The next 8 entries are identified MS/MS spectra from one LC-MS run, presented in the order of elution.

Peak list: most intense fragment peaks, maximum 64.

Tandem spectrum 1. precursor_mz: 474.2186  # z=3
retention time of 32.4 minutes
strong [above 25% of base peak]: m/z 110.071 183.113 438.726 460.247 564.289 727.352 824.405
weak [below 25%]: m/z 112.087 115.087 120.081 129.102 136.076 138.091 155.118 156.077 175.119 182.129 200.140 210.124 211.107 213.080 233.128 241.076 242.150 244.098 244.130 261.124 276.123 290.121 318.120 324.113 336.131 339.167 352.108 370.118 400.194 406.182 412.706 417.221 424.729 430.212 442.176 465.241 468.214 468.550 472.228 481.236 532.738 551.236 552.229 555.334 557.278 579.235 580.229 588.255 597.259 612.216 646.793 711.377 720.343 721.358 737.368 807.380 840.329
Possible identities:
#1 QVECHPYFNQR | 99%
Stretches of unproven order: N9-Q10
Peak assignments:
175.119: y1
417.221: y3
564.289: y4
727.352: y5
824.405: y6
412.706: y6^2
481.236: y7^2
532.738: y8^2
597.259: y9^2
646.793: y10^2
400.194: y3-17
807.380: y6-17
588.255: y9-18^2
210.124: b2-18
211.107: b2-17
339.167: b3-18
442.176: b4-18
579.235: b5-18
290.121: b5-18^2
840.329: b7-17
200.140: a2
468.214: parent-18^3
213.080: int. CH-28
233.128: int. PY-28
241.076: int. CH
261.124: int. PY
352.108: int. ECH-18
370.118: int. ECH
110.071: H immonium
112.087: R-17 immonium
120.081: F immonium
136.076: Y immonium
468.550: parent-18^3 M+1

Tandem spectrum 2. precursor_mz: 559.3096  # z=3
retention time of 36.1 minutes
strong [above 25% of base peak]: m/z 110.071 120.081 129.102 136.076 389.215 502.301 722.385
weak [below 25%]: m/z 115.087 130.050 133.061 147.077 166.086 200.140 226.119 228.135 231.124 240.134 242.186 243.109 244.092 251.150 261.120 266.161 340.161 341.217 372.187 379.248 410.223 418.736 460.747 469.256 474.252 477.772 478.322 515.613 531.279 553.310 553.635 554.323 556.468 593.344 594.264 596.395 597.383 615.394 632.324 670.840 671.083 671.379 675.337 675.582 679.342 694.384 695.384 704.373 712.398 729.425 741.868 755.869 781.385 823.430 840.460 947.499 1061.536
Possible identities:
#1 KHLVDEPQNLIKQN | 99%
Protein match: Albumin (ALB, P02769)
Position in protein: 401-414
Protein's organism: Bos taurus
Stretches of unproven order: K1-H2
Peak assignments:
133.061: y1
261.120: y2
389.215: y3
502.301: y4
615.394: y5
729.425: y6
477.772: y8^2
266.161: b2
379.248: b3
478.322: b4
593.344: b5
722.385: b6
410.223: b7^2
947.499: b8
474.252: b8^2
1061.536: b9
531.279: b9^2
243.109: y2-18
244.092: y2-17
372.187: y3-17
712.398: y6-17
840.460: y7-17
469.256: y8-17^2
704.373: b6-18
553.310: parent-18^3
553.635: parent-17^3
200.140: int. NL-28
226.119: int. PQ
228.135: int. NL
242.186: int. IK
251.150: int. HL
340.161: int. PQN
341.217: int. NLI
110.071: H immonium

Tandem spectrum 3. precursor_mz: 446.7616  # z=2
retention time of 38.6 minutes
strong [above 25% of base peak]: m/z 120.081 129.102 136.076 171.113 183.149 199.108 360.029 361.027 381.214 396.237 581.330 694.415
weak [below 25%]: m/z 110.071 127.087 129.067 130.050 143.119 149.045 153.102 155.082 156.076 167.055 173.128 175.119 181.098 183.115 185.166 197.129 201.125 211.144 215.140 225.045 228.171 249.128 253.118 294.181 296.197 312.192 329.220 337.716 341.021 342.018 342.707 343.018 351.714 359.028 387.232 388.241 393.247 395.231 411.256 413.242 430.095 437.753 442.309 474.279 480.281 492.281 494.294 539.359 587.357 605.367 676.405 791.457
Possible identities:
#1 TPLTVKYA | 99%
Protein match: Eukaryotic translation initiation factor 3 subunit F (EIF3F, O00303)
Position in protein: 233-240
Protein's organism: Homo sapiens
Stretches of unproven order: Y7-A8
Peak assignments:
253.118: y2
381.214: y3
480.281: y4
581.330: y5
694.415: y6
396.237: y7^2
199.108: b2
312.192: b3
413.242: b4
676.405: y6-18
387.232: y7-18^2
181.098: b2-18
294.181: b3-18
395.231: b4-18
494.294: b5-18
171.113: a2
437.753: parent-18^2
173.128: int. TV-28
183.115: int. TV-18
183.149: int. PL-28
197.129: int. LT-18
201.125: int. TV
211.144: int. PL
215.140: int. LT
228.171: int. VK
329.220: int. TVK
492.281: int. TVKY
539.359: int. PLTVK
136.076: Y immonium

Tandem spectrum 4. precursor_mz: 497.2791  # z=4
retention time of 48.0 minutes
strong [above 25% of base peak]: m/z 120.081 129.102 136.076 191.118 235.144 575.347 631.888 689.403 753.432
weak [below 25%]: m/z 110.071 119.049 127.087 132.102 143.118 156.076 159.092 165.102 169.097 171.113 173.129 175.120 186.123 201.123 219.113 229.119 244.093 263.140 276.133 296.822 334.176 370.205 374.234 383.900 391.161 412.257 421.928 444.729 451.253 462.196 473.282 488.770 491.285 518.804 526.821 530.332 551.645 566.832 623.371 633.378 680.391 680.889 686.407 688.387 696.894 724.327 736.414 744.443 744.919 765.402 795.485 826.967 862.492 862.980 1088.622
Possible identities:
#1 YVAFQDLPTRHKIREL | 99%
Protein match: DNA replication licensing factor MCM6 (MCM6, Q14566)
Position in protein: 111-126
Protein's organism: Homo sapiens
Stretches of unproven order: Y1-V2, T9-R10, H11-K12, I13-E15
Peak assignments:
132.102: y1
530.332: y4
795.485: y6
526.821: y8^2
575.347: y9^2
383.900: y9^3
631.888: y10^2
689.403: y11^2
753.432: y12^2
826.967: y13^2
551.645: y13^3
862.492: y14^2
263.140: b2
334.176: b3
724.327: b6
566.832: y9-17^2
623.371: y10-17^2
680.391: y11-18^2
680.889: y11-17^2
744.919: y12-17^2
235.144: a2
143.118: int. VA-28
171.113: int. VA
191.118: int. AF-28
201.123: int. DL-28
219.113: int. AF
229.119: int. DL
244.093: int. QD
276.133: int. FQ
391.161: int. FQD
462.196: int. AFQD
110.071: H immonium
120.081: F immonium
136.076: Y immonium

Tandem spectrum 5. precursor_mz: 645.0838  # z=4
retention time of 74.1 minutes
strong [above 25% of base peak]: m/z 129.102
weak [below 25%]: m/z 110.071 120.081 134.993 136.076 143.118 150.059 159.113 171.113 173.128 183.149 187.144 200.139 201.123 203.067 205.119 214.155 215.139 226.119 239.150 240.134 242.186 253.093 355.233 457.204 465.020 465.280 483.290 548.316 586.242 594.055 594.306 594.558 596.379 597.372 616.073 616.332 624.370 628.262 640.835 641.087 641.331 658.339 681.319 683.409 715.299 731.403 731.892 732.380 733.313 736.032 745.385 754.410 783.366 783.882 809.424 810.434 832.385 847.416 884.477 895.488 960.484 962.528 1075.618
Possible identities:
#1 [Acetyl]-ALKQISSNKCFGGLQKVFEHDSV | 99%
Protein match: S-formylglutathione hydrolase (ESD, P10768)
Position in protein: 2-24
Protein's organism: Homo sapiens
Stretches of unproven order: A1-K3, S7-N8, C10-F11, G12-L14, H20-D21, S22-V23
Peak assignments:
205.119: y2
457.204: y4
586.242: y5
733.313: y6
832.385: y7
960.484: y8
658.339: y12^2
783.366: y14^2
847.416: y15^2
355.233: b3
483.290: b4
596.379: b5
683.409: b6
884.477: b8
745.385: b14^2
809.424: b15^2
715.299: y6-18
465.280: b4-18
640.835: parent-17^4
110.071: H immonium
120.081: F immonium
641.087: parent-17^4 M+1

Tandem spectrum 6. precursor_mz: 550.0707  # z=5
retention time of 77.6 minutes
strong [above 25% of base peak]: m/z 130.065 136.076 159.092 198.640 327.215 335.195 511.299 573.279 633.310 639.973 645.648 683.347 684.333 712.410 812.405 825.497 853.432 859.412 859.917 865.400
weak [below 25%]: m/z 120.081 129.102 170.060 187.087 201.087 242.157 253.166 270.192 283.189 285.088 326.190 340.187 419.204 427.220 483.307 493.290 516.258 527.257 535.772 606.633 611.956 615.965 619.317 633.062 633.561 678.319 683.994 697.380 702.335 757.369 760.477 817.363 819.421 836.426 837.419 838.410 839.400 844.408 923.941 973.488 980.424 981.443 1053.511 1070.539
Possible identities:
#1 LRGPSWDPFRDWYPHSRLFDQA | 90%
Protein match: Heat shock protein beta-1 (HSPB1, P04792)
Position in protein: 11-32
Protein's organism: Homo sapiens
Stretches of unproven order: L1-R2, P4-S5, P8-W12, S16-A22
Peak assignments:
836.426: y7
973.488: y8
1070.539: y9
535.772: y9^2
645.648: y15^3
683.994: y16^3
270.192: b2
327.215: b3
511.299: b5
697.380: b6
812.405: b7
757.369: b12^2
201.087: y2-17
1053.511: y9-17
527.257: y9-17^2
253.166: b2-17
493.290: b5-18
340.187: b6-18^2
483.307: a5
419.204: int. FRD
516.258: int. DPFR
702.335: int. PFRDW
865.400: int. PFRDWY
120.081: F immonium
136.076: Y immonium
159.092: W immonium
684.333: y16^3 M+1

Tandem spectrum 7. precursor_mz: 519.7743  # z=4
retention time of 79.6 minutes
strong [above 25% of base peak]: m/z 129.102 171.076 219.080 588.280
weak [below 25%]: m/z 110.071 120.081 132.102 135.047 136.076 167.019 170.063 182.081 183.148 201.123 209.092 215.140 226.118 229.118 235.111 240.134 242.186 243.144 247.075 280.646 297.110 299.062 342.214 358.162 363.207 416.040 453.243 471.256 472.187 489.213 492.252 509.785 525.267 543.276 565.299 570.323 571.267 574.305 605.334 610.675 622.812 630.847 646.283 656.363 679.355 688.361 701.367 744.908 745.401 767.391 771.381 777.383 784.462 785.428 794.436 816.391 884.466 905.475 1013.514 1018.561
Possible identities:
#1 DMNKVLDLELKGDIEKCL | 99%
Protein match: Annexin A1 (ANXA1, P04083)
Position in protein: 247-264
Protein's organism: Homo sapiens
Stretches of unproven order: D1-M2, N3-K4, G12-D13
Peak assignments:
132.102: y1
235.111: y2
363.207: y3
492.252: y4
605.334: y5
777.383: y7
905.475: y8
453.243: y8^2
1018.561: y9
509.785: y9^2
574.305: y10^2
630.847: y11^2
688.361: y12^2
744.908: y13^2
794.436: y14^2
610.675: y16^3
247.075: b2
489.213: b4
588.280: b5
701.367: b6
816.391: b7
565.299: y10-18^2
679.355: y12-18^2
785.428: y14-18^2
472.187: b4-17
219.080: a2
201.123: int. LD-28
229.118: int. LD
242.186: int. LK
243.144: int. NK
342.214: int. NKV
358.162: int. DLE

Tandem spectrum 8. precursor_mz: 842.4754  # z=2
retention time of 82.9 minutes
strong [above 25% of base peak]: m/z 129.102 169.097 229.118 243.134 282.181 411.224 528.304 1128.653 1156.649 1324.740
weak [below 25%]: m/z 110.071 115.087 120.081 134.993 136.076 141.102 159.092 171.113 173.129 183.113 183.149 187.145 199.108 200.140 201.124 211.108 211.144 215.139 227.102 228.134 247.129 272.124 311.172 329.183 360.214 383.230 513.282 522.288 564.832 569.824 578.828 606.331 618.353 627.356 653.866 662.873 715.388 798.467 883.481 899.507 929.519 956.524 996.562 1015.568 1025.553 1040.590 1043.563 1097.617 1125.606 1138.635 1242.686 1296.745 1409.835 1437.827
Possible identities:
#1 LNTLPRGFGSLPALEV | 99%
Protein match: Ras suppressor protein 1 (RSU1, Q15404)
Position in protein: 98-113
Protein's organism: Homo sapiens
Stretches of unproven order: L1-N2, P5-F8, E15-V16
Peak assignments:
247.129: y2
360.214: y3
528.304: y5
1242.686: y12
228.134: b2
329.183: b3
899.507: b8
956.524: b9
1043.563: b10
522.288: b10^2
1156.649: b11
578.828: b11^2
627.356: b12^2
1324.740: b13
662.873: b13^2
1437.827: b14
229.118: y2-18
211.108: b2-17
311.172: b3-18
1025.553: b10-18
513.282: b10-18^2
1138.635: b11-18
569.824: b11-18^2
618.353: b12-18^2
653.866: b13-18^2
200.140: a2
1015.568: a10
1128.653: a11
1296.745: a13
1409.835: a14
141.102: int. PA-28
169.097: int. PA
173.129: int. SL-28
183.113: int. SL-18
183.149: int. LP-28
187.145: int. TL-28
201.124: int. SL
211.144: int. LP
215.139: int. TL
243.134: int. LE
282.181: int. LPA
411.224: int. PALE
120.081: F immonium

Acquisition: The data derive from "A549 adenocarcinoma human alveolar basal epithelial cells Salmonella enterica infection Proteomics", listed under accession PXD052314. Species in the dataset: Escherichia coli and Homo sapiens. The study asks whether proteasome-derived peptides act as antimicrobial defense peptides and how proteasome composition changes during bacterial infection. A549 lung epithelial cells were infected with Salmonella enterica for 1 or 4 hours in triplicate and analysed by whole-cell shotgun proteomics, peptidomics of proteasome-derived peptides (MAPP) and proteasome pull-down proteomics. These are peptides measured without any protease digest. Fragmentation by HCD; spectra measured on Orbitrap Exploris 480.